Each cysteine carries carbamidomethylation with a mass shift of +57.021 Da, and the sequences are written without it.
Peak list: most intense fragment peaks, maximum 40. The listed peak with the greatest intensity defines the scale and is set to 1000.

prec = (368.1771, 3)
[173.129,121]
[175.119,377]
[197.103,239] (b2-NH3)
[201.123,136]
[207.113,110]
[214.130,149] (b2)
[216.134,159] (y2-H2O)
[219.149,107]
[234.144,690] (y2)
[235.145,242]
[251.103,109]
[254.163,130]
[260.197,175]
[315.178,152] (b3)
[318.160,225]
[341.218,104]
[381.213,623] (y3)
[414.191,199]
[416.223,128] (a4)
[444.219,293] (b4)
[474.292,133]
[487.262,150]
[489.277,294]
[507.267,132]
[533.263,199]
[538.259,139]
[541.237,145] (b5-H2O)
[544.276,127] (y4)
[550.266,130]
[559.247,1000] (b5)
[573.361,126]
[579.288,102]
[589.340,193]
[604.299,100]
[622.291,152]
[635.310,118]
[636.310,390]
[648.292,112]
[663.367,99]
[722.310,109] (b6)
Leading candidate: GRTEDYFSK
How sure: near certain, 99%
Elemental formula: C48H71N13O17
Calculated monoisotopic mass: 1101.5091 Da
Mass error: +0.3 ppm
Explained intensity: 45%
Bond coverage: 6 of 8
Order not shown by the fragments: G1-R2, S8-K9

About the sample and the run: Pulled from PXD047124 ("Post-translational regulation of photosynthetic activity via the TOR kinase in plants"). Organism: Nicotiana benthamiana. Recorded for this sample: material: leaf; treatment: biotin labelling; extract: streptavidin enrichment of biotinylated proteins. Peptides were produced with trypsin as the protease. Instrument: Q Exactive, HCD.